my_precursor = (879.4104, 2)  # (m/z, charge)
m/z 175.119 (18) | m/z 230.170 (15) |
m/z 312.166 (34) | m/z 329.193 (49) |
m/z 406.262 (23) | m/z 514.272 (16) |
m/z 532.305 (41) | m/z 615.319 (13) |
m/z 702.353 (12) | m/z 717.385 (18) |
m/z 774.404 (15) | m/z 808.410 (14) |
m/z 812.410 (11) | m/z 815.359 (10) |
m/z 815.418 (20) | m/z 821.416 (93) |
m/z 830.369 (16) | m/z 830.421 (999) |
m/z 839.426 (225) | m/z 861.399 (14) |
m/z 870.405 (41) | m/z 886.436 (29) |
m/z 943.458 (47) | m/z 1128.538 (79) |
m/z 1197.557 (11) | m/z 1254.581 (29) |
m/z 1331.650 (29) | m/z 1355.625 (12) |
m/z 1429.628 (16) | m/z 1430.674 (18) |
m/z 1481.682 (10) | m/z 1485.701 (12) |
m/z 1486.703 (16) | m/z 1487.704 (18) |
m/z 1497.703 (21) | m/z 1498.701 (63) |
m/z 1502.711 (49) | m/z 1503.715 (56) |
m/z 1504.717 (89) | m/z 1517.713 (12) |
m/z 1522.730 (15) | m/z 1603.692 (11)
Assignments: [(175.119, "y1"), (329.193, "y3"), (514.272, "y5"), (615.319, "y6"), (702.353, "y7"), (886.436, "y9"), (943.458, "y10"), (1128.538, "y12"), (406.262, "b1"), (815.359, "b5"), (1429.628, "b12"), (312.166, "y3-NH3"), (1197.557, "y13-H3PO4"), (1254.581, "y14-H3PO4"), (532.305, "b3-H3PO4"), (717.385, "b5-H3PO4"), (774.404, "b6-H3PO4"), (1331.650, "b12-H3PO4"), (830.421, "p-H3PO4 2+"), (870.405, "p-H2O 2+")]
Peptide: (+304.21)-TGS(+79.97)GQGPSSTGQPGR
ID confidence: 99%
Backbone bonds with an ion: 9 of 14
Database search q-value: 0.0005
Residues whose order the peaks leave open: G2-S3, G4-Q5, P7-S8, G11-Q12, P13-G14

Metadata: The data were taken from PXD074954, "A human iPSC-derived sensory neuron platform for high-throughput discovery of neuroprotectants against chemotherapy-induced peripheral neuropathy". The material is from Homo sapiens. The study builds a human iPSC-derived sensory neuron model of paclitaxel-induced axon degeneration and screens kinase inhibitors for neuroprotection, identifying STE20 kinases (MAP4K4, MINK1, TNIK) as targets. This dataset holds the 24 high-pH reversed-phase fractions of one TMTpro 18plex phosphoproteome multiplex, in which the compared conditions are mixed within each run. Protein digestion was performed with trypsin. Instrument = Orbitrap Ascend; fragmentation = HCD.